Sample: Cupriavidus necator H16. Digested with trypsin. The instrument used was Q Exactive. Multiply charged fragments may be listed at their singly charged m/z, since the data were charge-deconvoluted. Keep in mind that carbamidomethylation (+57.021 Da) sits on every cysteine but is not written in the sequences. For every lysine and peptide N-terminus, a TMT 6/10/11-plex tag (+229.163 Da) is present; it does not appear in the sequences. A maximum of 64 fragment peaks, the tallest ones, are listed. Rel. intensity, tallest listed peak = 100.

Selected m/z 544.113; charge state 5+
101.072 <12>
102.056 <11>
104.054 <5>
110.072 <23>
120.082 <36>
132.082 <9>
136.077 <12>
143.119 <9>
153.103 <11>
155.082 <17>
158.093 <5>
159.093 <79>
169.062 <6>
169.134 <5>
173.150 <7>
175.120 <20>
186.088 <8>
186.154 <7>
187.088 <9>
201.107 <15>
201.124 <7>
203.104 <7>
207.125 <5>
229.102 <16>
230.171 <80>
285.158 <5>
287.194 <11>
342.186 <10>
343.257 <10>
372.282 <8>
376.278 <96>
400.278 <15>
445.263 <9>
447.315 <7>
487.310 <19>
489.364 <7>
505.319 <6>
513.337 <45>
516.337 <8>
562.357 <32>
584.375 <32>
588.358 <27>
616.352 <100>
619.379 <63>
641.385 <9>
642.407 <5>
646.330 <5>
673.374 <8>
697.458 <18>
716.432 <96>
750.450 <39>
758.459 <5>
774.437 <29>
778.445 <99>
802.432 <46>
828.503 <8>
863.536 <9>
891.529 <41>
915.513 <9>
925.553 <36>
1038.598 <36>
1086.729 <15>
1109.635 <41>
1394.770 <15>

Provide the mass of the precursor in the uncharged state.
Result 2715.529 Da; calc: (m/z − 1.00728) × 5.

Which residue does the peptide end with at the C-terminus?
That is lysine (K).

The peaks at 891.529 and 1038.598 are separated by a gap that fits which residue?
Subtraction gives 147.069, which matches the residue mass of phenylalanine (F) (147.068).

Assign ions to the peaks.
376.278 is y1 +K; 513.337 is y2 +H; 584.375 is y3 +A; 697.458 is y4 +L; 828.503 is y5 +M; 925.553 is y6 +P; 445.263 is b2 +TN; 641.385 is b4 +VP; 778.445 is b5 +H; 891.529 is b6 +I; 1038.598 is b7 +F; 1109.635 is b8 +A; 1394.770 is b11 +IGD; 516.337 is a3; 750.450 is a5; 863.536 is a6; 285.158 is VGQ internal; 342.186 is PML internal; 101.072 is immonium Q; 104.054 is immonium M; 110.072 is immonium H; 120.082 is immonium F; 230.171 is cleaved tag

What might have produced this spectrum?
TNVPHIFAIGDIVGQPMLAHK (prob. 99%)

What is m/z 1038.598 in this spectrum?
The peak at m/z 1038.598 is the ion b7, which here means the first 7 residues (TNVPHIF), charge 1+.

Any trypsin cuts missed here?
Zero missed sites.

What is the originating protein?
Dihydrolipoyl dehydrogenase (pdhL, Q0KBV8), residues 425 to 445.

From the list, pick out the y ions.
y1, y2, y3, y4, y5 and y6.